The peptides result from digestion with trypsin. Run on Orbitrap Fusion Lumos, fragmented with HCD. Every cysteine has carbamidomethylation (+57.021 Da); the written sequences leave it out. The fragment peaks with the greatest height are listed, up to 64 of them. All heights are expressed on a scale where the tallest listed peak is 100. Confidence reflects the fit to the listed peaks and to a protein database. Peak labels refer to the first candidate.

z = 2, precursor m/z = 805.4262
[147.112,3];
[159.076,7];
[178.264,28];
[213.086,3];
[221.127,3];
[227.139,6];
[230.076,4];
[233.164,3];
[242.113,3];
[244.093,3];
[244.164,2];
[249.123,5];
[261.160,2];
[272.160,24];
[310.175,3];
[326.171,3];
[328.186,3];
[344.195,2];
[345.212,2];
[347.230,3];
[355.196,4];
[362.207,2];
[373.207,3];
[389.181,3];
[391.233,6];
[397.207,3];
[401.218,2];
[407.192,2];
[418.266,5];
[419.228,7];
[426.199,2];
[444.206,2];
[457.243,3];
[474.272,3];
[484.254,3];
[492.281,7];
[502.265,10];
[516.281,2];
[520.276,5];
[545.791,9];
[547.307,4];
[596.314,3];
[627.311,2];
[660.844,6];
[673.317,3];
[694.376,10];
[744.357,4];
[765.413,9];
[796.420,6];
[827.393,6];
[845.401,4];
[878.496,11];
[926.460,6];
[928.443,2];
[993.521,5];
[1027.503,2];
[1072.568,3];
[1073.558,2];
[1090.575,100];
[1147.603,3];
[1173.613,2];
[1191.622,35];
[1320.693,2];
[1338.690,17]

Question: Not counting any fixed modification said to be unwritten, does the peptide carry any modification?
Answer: No, nothing to report.

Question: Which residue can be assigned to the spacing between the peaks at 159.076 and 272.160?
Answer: With a residue mass of 113.084, leucine or isoleucine (L/I) matches the gap of 113.084.

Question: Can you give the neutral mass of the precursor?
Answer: 1608.838 Da, calculated as (m/z − 1.00728) × 2.

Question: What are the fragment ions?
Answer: 147.112 (y1 +K) | 347.230 (y3 +TV) | 418.266 (y4 +A) | 547.307 (y5 +E) | 694.376 (y6 +F) | 765.413 (y7 +A) | 878.496 (y8 +L) | 993.521 (y9 +D) | 1090.575 (y10 +P) | 545.791 (y10 2+) | 1191.622 (y11 +T) | 596.314 (y11 2+) | 1338.690 (y12 +F) | 159.076 (b2 +TG) | 272.160 (b3 +L) | 419.228 (b4 +F) | 520.276 (b5 +T) | 1072.568 (y10-H2O) | 1073.558 (y10-NH3) | 1173.613 (y11-H2O) | 660.844 (y12-H2O 2+) | 401.218 (b4-H2O) | 502.265 (b5-H2O) | 244.164 (a3) | 391.233 (a4) | 492.281 (a5) | 796.420 (prec-H2O 2+) | 213.086 (int. PD) | 221.127 (int. FT-CO) | 233.164 (int. LF-CO) | 249.123 (int. FT) | 261.160 (int. LF) | 326.171 (int. PDL) | 344.195 (int. LFT-H2O) | 362.207 (int. LFT) | 397.207 (int. PDLA) | 673.317 (int. PDLAFE)

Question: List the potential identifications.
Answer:
1. TGLFTPDLAFEATVK, 99%

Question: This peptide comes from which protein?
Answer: Dynamin-1 (DNM1, A0A2I3N543, Papio anubis), residues 400 to 414.